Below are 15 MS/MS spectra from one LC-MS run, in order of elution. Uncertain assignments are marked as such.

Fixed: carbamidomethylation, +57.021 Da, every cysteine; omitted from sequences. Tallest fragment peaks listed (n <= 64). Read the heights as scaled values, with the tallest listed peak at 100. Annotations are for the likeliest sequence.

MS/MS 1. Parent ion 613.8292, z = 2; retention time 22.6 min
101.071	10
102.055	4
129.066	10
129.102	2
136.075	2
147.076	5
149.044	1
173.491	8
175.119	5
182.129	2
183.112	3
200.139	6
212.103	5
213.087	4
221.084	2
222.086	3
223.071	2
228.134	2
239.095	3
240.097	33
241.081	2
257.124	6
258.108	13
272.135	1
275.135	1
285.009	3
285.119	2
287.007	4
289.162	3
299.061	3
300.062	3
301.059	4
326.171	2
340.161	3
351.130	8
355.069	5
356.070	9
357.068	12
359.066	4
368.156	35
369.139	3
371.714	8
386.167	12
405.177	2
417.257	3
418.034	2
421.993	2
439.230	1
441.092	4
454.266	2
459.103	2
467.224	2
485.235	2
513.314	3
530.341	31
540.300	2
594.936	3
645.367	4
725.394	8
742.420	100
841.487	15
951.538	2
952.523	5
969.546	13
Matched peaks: 175.119 is y1 | 289.162 is y2 | 417.257 is y3 | 530.341 is y4 | 645.367 is y5 | 742.420 is y6 | 371.714 is y6(2+) | 841.487 is y7 | 969.546 is y8 | 258.108 is b2 | 386.167 is b3 | 485.235 is b4 | 272.135 is y2-NH3 | 513.314 is y4-NH3 | 725.394 is y6-NH3 | 951.538 is y8-H2O | 952.523 is y8-NH3 | 540.300 is y9-H2O(2+) | 240.097 is b2-H2O | 241.081 is b2-NH3 | 368.156 is b3-H2O | 369.139 is b3-NH3 | 467.224 is b4-H2O | 102.055 is a1 | 200.139 is internal QV-CO | 213.087 is internal PD | 228.134 is internal QV | 257.124 is internal QQ | 326.171 is internal PDL | 454.266 is internal PDLK | 101.071 is imm(Q)
Candidate: EQQVPDLKNR (confidence 0.99)
Mods: none; Elemental formula: C51H87N17O18; Backbone bonds with an ion: 8 of 9

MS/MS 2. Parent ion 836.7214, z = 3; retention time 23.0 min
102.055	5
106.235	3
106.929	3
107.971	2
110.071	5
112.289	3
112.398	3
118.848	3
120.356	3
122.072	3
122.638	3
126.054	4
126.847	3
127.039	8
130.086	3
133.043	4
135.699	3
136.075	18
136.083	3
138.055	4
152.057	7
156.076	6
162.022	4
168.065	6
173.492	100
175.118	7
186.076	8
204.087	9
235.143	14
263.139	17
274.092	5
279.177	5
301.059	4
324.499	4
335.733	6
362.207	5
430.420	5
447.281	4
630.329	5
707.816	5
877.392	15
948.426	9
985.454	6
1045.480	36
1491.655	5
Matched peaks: 175.118 is y1 | 630.329 is y5 | 877.392 is y7 | 948.426 is y8 | 1045.480 is y9 | 263.139 is b2 | 362.207 is b3 | 235.143 is a2 | 110.071 is imm(H) | 133.043 is imm(C(cam)) | 136.075 is imm(Y)
Candidate: YVVVSHTAGSSCNTPASCQQQAR (confidence 0.90)
Mods: only the fixed ones; Elemental formula: C101H162N34O37S2; Backbone bonds with an ion: 7 of 22; Source protein: Peptidoglycan recognition protein 1 (PGLYRP1, O75594); Protein's organism: Homo sapiens

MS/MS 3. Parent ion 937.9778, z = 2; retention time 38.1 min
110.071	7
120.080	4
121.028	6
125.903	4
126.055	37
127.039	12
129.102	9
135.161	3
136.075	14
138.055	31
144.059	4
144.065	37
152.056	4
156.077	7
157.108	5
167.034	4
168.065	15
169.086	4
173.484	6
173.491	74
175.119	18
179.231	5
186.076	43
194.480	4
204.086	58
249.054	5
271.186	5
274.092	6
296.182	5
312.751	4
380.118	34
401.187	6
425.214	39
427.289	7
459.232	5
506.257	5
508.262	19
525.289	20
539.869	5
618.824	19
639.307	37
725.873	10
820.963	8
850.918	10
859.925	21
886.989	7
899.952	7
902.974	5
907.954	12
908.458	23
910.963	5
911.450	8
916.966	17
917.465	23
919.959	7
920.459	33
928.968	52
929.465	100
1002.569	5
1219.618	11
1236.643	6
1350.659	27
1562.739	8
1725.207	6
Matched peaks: 175.119 is y1 | 425.214 is y3 | 639.307 is y5 | 1350.659 is y13 | 1562.739 is y15 | 859.925 is y16(2+) | 525.289 is b4 | 1236.643 is b12 | 618.824 is b12(2+) | 725.873 is b14(2+) | 850.918 is b16(2+) | 157.108 is y1-H2O | 296.182 is b2-NH3 | 508.262 is b4-NH3 | 1219.618 is b12-NH3 | 928.968 is precursor-H2O(2+) | 929.465 is precursor-NH3(2+) | 136.075 is imm(Y)
Candidate: RRPDGQILAGGDVDYSR (confidence 0.90)
Mods: none; Elemental formula: C78H127N27O27; Backbone bonds with an ion: 6 of 16

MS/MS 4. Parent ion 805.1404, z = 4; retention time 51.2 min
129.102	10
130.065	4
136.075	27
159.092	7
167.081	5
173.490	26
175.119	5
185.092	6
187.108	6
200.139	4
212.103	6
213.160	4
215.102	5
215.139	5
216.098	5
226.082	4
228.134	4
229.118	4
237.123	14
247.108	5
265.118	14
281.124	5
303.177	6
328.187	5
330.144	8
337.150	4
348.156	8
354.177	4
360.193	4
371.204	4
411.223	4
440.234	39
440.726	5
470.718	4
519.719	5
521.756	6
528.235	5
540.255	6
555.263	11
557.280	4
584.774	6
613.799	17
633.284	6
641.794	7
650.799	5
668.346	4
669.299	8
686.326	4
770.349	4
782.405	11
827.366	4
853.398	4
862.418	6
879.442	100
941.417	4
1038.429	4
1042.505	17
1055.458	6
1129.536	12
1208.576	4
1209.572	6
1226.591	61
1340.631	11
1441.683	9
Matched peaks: 175.119 is y1 | 303.177 is y2 | 440.234 is y3 | 555.263 is y4 | 668.346 is y5 | 879.442 is y7 | 1042.505 is y8 | 521.756 is y8(2+) | 1129.536 is y9 | 1226.591 is y10 | 613.799 is y10(2+) | 1340.631 is y11 | 1441.683 is y12 | 853.398 is y14(2+) | 371.204 is b3 | 557.280 is b4 | 686.326 is b5 | 650.799 is b11(2+) | 862.418 is y7-NH3 | 1208.576 is y10-H2O | 1209.572 is y10-NH3 | 226.082 is b2-NH3 | 354.177 is b3-NH3 | 540.255 is b4-NH3 | 669.299 is b5-NH3 | 770.349 is b6-NH3 | 827.366 is b7-NH3 | 941.417 is b8-NH3 | 470.718 is b8-H2O(2+) | 1055.458 is b9-NH3 | 528.235 is b9-NH3(2+) | 584.774 is b10-NH3(2+) | 641.794 is b11-H2O(2+) | 167.081 is internal PS-H2O | 185.092 is internal PS | 187.108 is internal DV-CO | 200.139 is internal NL-CO | 212.103 is internal NP | 213.160 is internal VL | 215.102 is internal DV | 215.139 is internal LT | 216.098 is internal TN | 228.134 is internal NL | 229.118 is internal LD | 237.123 is internal TY-CO | 247.108 is internal TY-H2O | 265.118 is internal TY | 328.187 is internal LDV | 330.144 is internal PSY-H2O | 348.156 is internal PSY | 136.075 is imm(Y) | 159.092 is imm(W)
Candidate: QNKWETGNNLDVLTYTNPSYPNLDHQR (confidence 0.99)
Mods: none; Elemental formula: C140H209N41O47; Backbone bonds with an ion: 16 of 26

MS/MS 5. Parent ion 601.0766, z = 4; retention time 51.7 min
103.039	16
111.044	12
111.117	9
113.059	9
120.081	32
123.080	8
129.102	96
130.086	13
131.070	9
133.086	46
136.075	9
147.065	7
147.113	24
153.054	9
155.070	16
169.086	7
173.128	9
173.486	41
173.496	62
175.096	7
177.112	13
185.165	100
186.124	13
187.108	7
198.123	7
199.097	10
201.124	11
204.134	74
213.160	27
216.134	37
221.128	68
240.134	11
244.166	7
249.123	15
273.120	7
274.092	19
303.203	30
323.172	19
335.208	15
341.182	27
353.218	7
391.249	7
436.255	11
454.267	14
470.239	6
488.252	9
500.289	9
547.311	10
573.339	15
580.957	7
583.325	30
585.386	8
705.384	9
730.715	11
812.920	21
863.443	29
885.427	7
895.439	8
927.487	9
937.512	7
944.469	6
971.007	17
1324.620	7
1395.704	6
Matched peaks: 147.113 is y1 | 204.134 is y2 | 303.203 is y3 | 937.512 is y9 | 547.311 is y10(2+) | 812.920 is y15(2+) | 863.443 is y16(2+) | 927.487 is y17(2+) | 971.007 is y18(2+) | 213.160 is b2 | 129.102 is y1-H2O | 130.086 is y1-NH3 | 186.124 is y2-H2O | 187.108 is y2-NH3 | 185.165 is a2 | 120.081 is imm(F)
Candidate: IVTFSKTSETVDRPFGFSVVGK (confidence 0.90)
Mods: none; Elemental formula: C110H173N27O33; Backbone bonds with an ion: 10 of 21

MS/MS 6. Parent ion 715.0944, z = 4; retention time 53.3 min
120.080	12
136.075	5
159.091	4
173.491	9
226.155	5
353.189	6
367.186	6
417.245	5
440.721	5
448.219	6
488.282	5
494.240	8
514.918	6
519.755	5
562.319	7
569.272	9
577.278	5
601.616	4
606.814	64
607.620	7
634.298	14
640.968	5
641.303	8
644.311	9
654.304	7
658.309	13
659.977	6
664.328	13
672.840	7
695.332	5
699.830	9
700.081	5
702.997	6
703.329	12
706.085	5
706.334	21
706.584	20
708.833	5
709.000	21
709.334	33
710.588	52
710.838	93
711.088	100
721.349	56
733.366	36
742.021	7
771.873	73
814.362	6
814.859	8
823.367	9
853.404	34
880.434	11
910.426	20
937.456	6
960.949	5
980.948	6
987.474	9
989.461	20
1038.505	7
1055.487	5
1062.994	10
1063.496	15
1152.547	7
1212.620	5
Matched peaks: 417.245 is y3 | 488.282 is y4 | 987.474 is y9 | 494.240 is y9(2+) | 1212.620 is y11 | 606.814 is y11(2+) | 664.328 is y12(2+) | 721.349 is y13(2+) | 771.873 is y14(2+) | 514.918 is y14(3+) | 853.404 is y15(2+) | 569.272 is y15(3+) | 910.426 is y16(2+) | 960.949 is y17(2+) | 640.968 is y17(3+) | 989.461 is y18(2+) | 659.977 is y18(3+) | 1062.994 is y19(2+) | 709.000 is y19(3+) | 742.021 is y20(3+) | 448.219 is b4 | 634.298 is b5 | 733.366 is b6 | 367.186 is b6(2+) | 880.434 is b7 | 440.721 is b7(2+) | 937.456 is b8 | 1038.505 is b9 | 519.755 is b9(2+) | 1152.547 is b10 | 658.309 is b11(2+) | 708.833 is b12(2+) | 823.367 is b14(2+) | 1063.496 is b19(2+) | 709.334 is b19(3+) | 980.948 is y18-NH3(2+) | 699.830 is b12-H2O(2+) | 814.859 is b14-NH3(2+) | 710.588 is precursor-H2O(4+) | 710.838 is precursor-NH3(4+) | 226.155 is internal PK | 577.278 is internal KDFW | 120.080 is imm(F) | 136.075 is imm(Y) | 159.091 is imm(W) | 641.303 is y17(3+) 13C | 711.088 is precursor-NH3(4+) 13C
Candidate: GKDFWVFGTNYTNDPKPGTDEALER (confidence 0.99)
Mods: none; Elemental formula: C128H185N33O42; Backbone bonds with an ion: 15 of 24

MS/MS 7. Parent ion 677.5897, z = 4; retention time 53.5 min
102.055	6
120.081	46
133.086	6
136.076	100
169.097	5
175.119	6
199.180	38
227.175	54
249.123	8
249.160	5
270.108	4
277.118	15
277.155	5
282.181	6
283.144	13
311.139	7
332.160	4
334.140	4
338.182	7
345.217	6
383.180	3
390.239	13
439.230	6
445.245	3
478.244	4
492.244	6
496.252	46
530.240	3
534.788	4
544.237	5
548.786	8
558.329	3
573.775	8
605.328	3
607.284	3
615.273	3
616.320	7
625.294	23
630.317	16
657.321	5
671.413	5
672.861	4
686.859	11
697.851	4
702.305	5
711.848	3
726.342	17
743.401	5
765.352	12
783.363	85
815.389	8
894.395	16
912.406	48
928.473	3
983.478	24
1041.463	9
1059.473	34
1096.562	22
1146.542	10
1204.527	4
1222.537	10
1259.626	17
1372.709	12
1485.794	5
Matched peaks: 175.119 is y1 | 338.182 is y2 | 439.230 is y3 | 496.252 is y4 | 625.294 is y5 | 726.342 is y6 | 783.363 is y7 | 912.406 is y8 | 1059.473 is y9 | 530.240 is y9(2+) | 1222.537 is y10 | 227.175 is b2 | 390.239 is b3 | 558.329 is b5 | 671.413 is b6 | 1372.709 is b14 | 686.859 is b14(2+) | 1485.794 is b15 | 743.401 is b15(2+) | 478.244 is y4-H2O | 607.284 is y5-H2O | 765.352 is y7-H2O | 383.180 is y7-H2O(2+) | 894.395 is y8-H2O | 1041.463 is y9-H2O | 1204.527 is y10-H2O | 199.180 is a2 | 169.097 is internal PA | 249.123 is internal FE-CO | 249.160 is internal LY-CO | 277.118 is internal FE | 277.155 is internal LY | 282.181 is internal PAL | 283.144 is internal YF-CO | 311.139 is internal YF | 332.160 is internal YPA | 334.140 is internal FEG | 445.245 is internal LYPA | 102.055 is imm(E) | 120.081 is imm(F) | 136.076 is imm(Y)
Candidate: ILYPALSAKGDDGALYFEGTEGTYR (confidence 0.99)
Mods: none; Elemental formula: C123H183N29O40; Backbone bonds with an ion: 15 of 24

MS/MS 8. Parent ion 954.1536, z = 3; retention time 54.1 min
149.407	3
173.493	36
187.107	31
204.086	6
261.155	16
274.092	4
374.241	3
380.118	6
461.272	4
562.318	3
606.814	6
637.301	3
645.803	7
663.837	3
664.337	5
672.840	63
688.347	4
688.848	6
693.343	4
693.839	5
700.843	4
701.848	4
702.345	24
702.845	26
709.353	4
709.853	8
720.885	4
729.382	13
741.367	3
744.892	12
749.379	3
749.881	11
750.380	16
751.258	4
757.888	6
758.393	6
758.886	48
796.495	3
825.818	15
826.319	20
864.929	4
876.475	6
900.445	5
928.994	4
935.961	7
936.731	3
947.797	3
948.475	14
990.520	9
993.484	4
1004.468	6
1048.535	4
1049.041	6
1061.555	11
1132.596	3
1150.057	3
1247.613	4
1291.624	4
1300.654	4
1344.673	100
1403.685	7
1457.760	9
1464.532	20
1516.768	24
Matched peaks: 261.155 is y3 | 374.241 is y4 | 461.272 is y5 | 562.318 is y6 | 876.475 is y9 | 990.520 is y10 | 1061.555 is y11 | 1132.596 is y12 | 1247.613 is y13 | 1344.673 is y14 | 672.840 is y14(2+) | 1457.760 is y15 | 729.382 is y15(2+) | 928.994 is y19(2+) | 701.848 is b14(2+) | 758.393 is b15(2+) | 187.107 is y2-NH3 | 663.837 is y14-H2O(2+) | 693.343 is b14-NH3(2+) | 749.881 is b15-NH3(2+) | 664.337 is y14-H2O(2+) 13C | 693.839 is b14-NH3(2+) 13C | 702.345 is b14(2+) 13C | 702.845 is b14(2+) 13C2 | 750.380 is b15-NH3(2+) 13C
Candidate: TKNGDSGMLVNTALLPDAANSNITSIGGK with an M+1 precursor (confidence 0.90)
Mods: none; Elemental formula: C119H203N35O44S; Backbone bonds with an ion: 12 of 28

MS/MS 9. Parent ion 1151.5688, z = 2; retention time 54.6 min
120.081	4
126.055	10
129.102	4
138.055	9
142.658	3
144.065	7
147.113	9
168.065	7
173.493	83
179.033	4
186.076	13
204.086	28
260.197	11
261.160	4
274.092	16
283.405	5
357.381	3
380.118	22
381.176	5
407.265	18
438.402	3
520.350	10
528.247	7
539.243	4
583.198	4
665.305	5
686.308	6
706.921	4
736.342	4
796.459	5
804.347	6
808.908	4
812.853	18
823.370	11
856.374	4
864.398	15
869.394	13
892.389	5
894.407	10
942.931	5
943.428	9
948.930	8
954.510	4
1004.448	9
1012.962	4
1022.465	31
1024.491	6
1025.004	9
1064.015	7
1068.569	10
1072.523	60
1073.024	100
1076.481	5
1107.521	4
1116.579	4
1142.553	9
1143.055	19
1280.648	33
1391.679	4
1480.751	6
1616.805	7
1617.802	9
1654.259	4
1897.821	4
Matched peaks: 147.113 is y1 | 260.197 is y2 | 407.265 is y3 | 520.350 is y4 | 796.459 is y6 | 1068.569 is y9 | 1280.648 is y11 | 1616.805 is y14 | 808.908 is y14(2+) | 1072.523 is y19(2+) | 539.243 is b6 | 686.308 is b7 | 823.370 is b8 | 894.407 is b9 | 1022.465 is b10 | 129.102 is y1-H2O | 1391.679 is y12-NH3 | 1064.015 is y19-NH3(2+) | 1107.521 is y20-NH3(2+) | 1004.448 is b10-H2O | 1012.962 is b19-H2O(2+) | 1142.553 is precursor-H2O(2+) | 1143.055 is precursor-NH3(2+) | 381.176 is internal PPGE | 528.247 is internal PPGEF | 665.305 is internal PPGEFH | 120.081 is imm(F) | 1073.024 is y19(2+) 13C | 1617.802 is y14 13C
Candidate: ASPPGEFHAQPDNGTFELFIK (confidence 0.99)
Mods: none; Elemental formula: C106H152N26O32; Backbone bonds with an ion: 12 of 20

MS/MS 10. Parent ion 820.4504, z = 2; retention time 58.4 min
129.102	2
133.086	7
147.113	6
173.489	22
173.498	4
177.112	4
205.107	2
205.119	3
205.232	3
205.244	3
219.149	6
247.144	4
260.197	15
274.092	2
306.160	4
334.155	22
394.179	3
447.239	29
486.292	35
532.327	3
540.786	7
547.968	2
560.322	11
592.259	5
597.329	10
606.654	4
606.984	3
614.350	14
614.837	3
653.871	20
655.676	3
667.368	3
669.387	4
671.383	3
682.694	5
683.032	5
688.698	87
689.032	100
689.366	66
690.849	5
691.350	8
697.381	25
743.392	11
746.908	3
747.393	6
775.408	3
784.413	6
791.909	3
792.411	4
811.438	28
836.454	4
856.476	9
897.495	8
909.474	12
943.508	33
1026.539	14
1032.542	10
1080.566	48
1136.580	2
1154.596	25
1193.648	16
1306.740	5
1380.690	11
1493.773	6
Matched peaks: 147.113 is y1 | 260.197 is y2 | 486.292 is y4 | 614.350 is y5 | 743.392 is y6 | 856.476 is y7 | 943.508 is y8 | 1080.566 is y9 | 540.786 is y9(2+) | 1193.648 is y10 | 597.329 is y10(2+) | 1306.740 is y11 | 653.871 is y11(2+) | 746.908 is y12(2+) | 334.155 is b2 | 447.239 is b3 | 560.322 is b4 | 697.381 is b5 | 784.413 is b6 | 897.495 is b7 | 1026.539 is b8 | 1154.596 is b9 | 1380.690 is b11 | 690.849 is b11(2+) | 1493.773 is b12 | 747.393 is b12(2+) | 129.102 is y1-H2O | 1136.580 is b9-H2O | 306.160 is a2 | 532.327 is a4 | 669.387 is a5 | 811.438 is precursor-H2O(2+) | 691.350 is b11(2+) 13C
Candidate: FWLLHSIEQPEIK (confidence 0.99)
Mods: none; Elemental formula: C79H118N18O20; Backbone bonds with an ion: 11 of 12

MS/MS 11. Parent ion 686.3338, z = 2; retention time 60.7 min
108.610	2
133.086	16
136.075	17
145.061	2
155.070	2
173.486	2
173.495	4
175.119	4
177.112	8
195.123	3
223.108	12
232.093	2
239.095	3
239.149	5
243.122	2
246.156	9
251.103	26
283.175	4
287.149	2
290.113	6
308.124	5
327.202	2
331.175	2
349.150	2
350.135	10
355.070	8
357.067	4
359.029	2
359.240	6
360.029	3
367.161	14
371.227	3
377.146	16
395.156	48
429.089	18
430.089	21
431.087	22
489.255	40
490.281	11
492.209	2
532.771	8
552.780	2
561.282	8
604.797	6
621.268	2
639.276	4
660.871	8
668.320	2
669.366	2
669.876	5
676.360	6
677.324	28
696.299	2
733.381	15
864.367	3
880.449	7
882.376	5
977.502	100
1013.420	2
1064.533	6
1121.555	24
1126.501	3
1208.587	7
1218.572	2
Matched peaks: 175.119 is y1 | 246.156 is y2 | 359.240 is y3 | 490.281 is y4 | 676.360 is y5 | 733.381 is y6 | 880.449 is y7 | 977.502 is y8 | 489.255 is y8(2+) | 1064.533 is y9 | 532.771 is y9(2+) | 1121.555 is y10 | 561.282 is y10(2+) | 1208.587 is y11 | 604.797 is y11(2+) | 251.103 is b2 | 308.124 is b3 | 395.156 is b4 | 492.209 is b5 | 639.276 is b6 | 696.299 is b7 | 882.376 is b8 | 1013.420 is b9 | 1126.501 is b10 | 290.113 is b3-H2O | 377.146 is b4-H2O | 621.268 is b6-H2O | 864.367 is b8-H2O | 223.108 is a2 | 367.161 is a4 | 677.324 is precursor-H2O(2+) | 145.061 is internal SG | 232.093 is internal SGS | 136.075 is imm(Y)
Candidate: YSGSPFGWMIAR (confidence 0.99)
Mods: none; Elemental formula: C64H90N16O16S; Backbone bonds with an ion: 11 of 11

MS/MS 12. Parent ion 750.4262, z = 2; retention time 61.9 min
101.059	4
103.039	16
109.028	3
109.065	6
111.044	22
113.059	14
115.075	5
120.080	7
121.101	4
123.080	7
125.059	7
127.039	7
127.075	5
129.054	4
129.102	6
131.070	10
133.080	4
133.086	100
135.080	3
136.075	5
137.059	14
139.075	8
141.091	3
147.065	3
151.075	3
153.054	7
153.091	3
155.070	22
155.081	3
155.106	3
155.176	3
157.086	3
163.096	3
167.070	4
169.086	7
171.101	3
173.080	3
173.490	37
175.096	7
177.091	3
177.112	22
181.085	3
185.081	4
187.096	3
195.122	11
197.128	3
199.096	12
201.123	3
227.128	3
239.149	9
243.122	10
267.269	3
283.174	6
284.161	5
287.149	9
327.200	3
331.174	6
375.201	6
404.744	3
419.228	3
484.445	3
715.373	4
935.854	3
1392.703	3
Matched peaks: none
Candidate: no peptide assigned

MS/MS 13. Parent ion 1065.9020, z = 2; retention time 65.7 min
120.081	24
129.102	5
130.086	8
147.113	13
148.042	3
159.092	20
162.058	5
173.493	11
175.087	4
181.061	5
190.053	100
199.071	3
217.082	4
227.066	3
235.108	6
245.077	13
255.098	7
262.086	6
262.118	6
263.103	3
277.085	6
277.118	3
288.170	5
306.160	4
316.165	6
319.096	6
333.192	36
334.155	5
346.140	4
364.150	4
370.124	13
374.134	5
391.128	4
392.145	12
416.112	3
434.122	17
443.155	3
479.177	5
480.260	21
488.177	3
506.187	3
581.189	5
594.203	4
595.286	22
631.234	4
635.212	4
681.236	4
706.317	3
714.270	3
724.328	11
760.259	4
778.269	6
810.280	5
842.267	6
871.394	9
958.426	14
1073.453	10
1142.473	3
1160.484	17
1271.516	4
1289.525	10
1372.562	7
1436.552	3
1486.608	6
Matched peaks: 147.113 is y1 | 333.192 is y2 | 480.260 is y3 | 595.286 is y4 | 724.328 is y5 | 871.394 is y6 | 958.426 is y7 | 1073.453 is y8 | 1160.484 is y9 | 1289.525 is y10 | 1436.552 is y11 | 190.053 is b1 | 319.096 is b2 | 434.122 is b3 | 581.189 is b4 | 842.267 is b6 | 129.102 is y1-H2O | 130.086 is y1-NH3 | 316.165 is y2-NH3 | 706.317 is y5-H2O | 1142.473 is y9-H2O | 1271.516 is y10-H2O | 1372.562 is y11-CH4SO | 1486.608 is y12-CH4SO | 255.098 is b2-CH4SO | 370.124 is b3-CH4SO | 416.112 is b3-H2O | 631.234 is b5-CH4SO | 778.269 is b6-CH4SO | 162.058 is a1 | 199.071 is internal ES-H2O | 217.082 is internal ES | 227.066 is internal ED-H2O | 235.108 is internal SF | 245.077 is internal ED | 262.086 is internal NM(ox) | 262.118 is internal FN | 263.103 is internal DF | 277.085 is internal M(ox)E | 277.118 is internal FE | 306.160 is internal FW-CO | 334.155 is internal FW | 346.140 is internal SFE-H2O | 364.150 is internal SFE | 374.134 is internal EDF-H2O | 391.128 is internal NM(ox)E | 392.145 is internal EDF | 479.177 is internal DSFE | 506.187 is internal EDFN | 120.081 is imm(F) | 159.092 is imm(W)
Candidate: (ac)-M(ox)EDFNM(ox)ESDSFEDFWK (confidence 0.99)
Mods: acetylation on the N-terminus, oxidation on M1 and oxidation on M6; Elemental formula: C93H123N19O35S2; Backbone bonds with an ion: 15 of 15; Source protein: C-X-C chemokine receptor type 2 (CXCR2, P25025); Protein's organism: Homo sapiens

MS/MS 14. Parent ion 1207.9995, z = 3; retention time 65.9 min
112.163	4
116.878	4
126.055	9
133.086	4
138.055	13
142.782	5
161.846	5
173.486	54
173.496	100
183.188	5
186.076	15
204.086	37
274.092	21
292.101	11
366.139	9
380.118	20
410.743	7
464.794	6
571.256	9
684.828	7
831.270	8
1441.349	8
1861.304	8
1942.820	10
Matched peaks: none
Candidate: unknown

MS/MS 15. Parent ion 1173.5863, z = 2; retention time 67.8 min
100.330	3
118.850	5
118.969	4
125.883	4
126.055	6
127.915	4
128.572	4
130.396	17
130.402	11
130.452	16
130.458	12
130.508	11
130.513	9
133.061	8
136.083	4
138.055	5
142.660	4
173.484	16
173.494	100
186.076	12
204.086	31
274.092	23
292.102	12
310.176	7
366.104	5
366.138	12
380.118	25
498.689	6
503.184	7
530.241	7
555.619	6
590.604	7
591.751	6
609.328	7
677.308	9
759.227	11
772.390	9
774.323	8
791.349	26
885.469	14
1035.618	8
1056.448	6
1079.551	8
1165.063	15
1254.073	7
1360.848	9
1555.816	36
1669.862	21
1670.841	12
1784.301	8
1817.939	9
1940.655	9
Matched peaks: 310.176 is y2 | 609.328 is y5 | 772.390 is y6 | 885.469 is y7 | 1555.816 is y13 | 1669.862 is y14 | 1079.551 is y19(2+) | 530.241 is b6 | 677.308 is b7 | 791.349 is b8 | 774.323 is b8-NH3 | 1056.448 is b11-NH3 | 1165.063 is precursor-NH3(2+)
Candidate: MGAGNVFNPGQQFILYDAIYK (confidence 0.90)
Mods: none; Elemental formula: C109H160N26O30S; Backbone bonds with an ion: 8 of 20

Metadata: The enzyme used for digestion was trypsin. Setup: Orbitrap Fusion, HCD.